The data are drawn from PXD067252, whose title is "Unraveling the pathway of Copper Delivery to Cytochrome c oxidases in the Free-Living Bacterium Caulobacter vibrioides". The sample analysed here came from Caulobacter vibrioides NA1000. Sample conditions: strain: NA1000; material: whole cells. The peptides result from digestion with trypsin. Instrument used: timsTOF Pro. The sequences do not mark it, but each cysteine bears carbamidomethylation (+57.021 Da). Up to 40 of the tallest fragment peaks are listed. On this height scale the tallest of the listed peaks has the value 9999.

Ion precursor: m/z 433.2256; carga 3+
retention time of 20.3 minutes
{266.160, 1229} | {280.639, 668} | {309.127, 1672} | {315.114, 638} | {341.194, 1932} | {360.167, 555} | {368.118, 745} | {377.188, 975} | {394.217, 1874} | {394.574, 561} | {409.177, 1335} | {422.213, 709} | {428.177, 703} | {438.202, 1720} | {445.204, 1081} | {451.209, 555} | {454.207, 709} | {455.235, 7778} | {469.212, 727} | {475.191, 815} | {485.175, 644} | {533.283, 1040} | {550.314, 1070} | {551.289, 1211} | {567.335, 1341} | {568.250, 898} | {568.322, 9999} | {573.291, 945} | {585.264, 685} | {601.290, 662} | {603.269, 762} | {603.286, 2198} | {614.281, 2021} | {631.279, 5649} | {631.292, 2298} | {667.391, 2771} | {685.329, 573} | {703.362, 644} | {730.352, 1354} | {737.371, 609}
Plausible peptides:
1. KDGSGWVLNGHK (prob. 90%)
Modifications: none
Fragment ions:
y2-H2O: 266.16
y3: 341.19
internal LNGH: 422.21
b5-NH3: 428.18
y4-NH3: 438.20
b5: 445.20
y4: 455.24
y5-NH3: 551.29
y5: 568.32
a6: 603.29
b6: 631.28
y6: 667.39
b7: 730.35